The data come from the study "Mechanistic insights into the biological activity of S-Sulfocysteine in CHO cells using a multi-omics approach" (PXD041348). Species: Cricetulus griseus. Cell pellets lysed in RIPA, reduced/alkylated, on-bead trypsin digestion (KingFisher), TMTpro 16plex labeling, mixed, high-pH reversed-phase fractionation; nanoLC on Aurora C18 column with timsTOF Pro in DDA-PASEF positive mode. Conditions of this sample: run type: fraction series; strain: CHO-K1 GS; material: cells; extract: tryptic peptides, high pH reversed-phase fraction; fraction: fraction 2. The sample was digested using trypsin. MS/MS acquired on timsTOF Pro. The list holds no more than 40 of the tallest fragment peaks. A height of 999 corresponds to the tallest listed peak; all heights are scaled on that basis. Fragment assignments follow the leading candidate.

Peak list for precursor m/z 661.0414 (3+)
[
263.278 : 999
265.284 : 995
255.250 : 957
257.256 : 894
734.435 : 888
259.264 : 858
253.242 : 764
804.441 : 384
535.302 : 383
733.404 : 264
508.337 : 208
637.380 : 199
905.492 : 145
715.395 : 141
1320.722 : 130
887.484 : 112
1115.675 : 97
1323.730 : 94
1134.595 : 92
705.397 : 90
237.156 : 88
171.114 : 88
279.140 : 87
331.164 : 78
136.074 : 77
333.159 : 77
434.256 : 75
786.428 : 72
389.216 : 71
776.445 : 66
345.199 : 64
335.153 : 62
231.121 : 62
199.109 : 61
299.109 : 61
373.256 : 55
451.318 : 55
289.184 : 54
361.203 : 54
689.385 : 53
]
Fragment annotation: y1 +K(+304.21) at 451.32, y2 +G at 508.34, y3 +E at 637.38, y4 +P at 734.44, b1 +(+304.21)-E at 434.26, b2 +T at 535.30, b4 +PT at 733.40, b5 +A at 804.44, b6 +T at 905.49, b8 +QT at 1134.60, b4-H2O at 715.40, b5-H2O at 786.43, b6-H2O at 887.48, a5 at 776.45
Proposed peptides:
* (+304.21)-ETPTATQTLPEGK(+304.21), probability 99%
Mods: a TMTpro tag on the N-terminus and a TMTpro tag on K13 | Monoisotopic mass: 1980.1025 Da | Precursor mass error: -0.0 ppm | Explained intensity: 31% | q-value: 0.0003 | Protein match: A kinase anchor protein 12 (Akap12, A0A8C2MXL0) | Taxon: Cricetulus griseus | Neutral mass: 1980.102 Da